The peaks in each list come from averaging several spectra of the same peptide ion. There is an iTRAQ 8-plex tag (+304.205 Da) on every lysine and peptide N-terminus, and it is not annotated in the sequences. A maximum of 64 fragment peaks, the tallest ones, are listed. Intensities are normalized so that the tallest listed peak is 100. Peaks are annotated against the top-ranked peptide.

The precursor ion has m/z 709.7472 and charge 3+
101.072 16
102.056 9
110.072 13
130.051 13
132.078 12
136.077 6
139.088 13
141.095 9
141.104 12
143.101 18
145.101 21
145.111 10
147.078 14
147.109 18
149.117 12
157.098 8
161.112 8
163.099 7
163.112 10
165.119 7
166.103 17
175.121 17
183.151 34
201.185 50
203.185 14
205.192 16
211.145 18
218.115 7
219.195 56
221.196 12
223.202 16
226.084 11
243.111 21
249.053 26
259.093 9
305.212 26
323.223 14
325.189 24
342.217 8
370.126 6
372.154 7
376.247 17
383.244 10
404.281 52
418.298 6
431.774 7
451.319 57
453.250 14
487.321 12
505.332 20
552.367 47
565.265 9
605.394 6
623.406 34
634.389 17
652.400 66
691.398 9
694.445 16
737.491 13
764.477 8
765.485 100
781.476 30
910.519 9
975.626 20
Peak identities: 451.319 y1 +K, 552.367 y2 +T, 623.406 y3 +A, 694.445 y4 +A, 781.476 y5 +S, 910.519 y6 +E, 404.281 b1 +V, 505.332 b2 +T, 652.400 b3 +F, 765.485 b4 +L, 975.626 b6 +PI, 605.394 y3-H2O, 487.321 b2-H2O, 634.389 b3-H2O, 737.491 a4, 325.189 int PIN, 372.154 int NQE, 453.250 int PINQ, 101.072 imm. Q, 102.056 imm. E, 305.212 cleaved tag
Putative IDs:
#1 VTFLPINQESAATK (confidence 99%)
Modified residues: only the fixed ones
From protein: Periplasmic murein peptide-binding protein MppA (mppA, P77348)
Protein positions: 242-255
Residues the ladder does not order: P5-I6, N7-Q8

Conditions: In terms of species, the sample is from Escherichia coli. Fragmentation = HCD.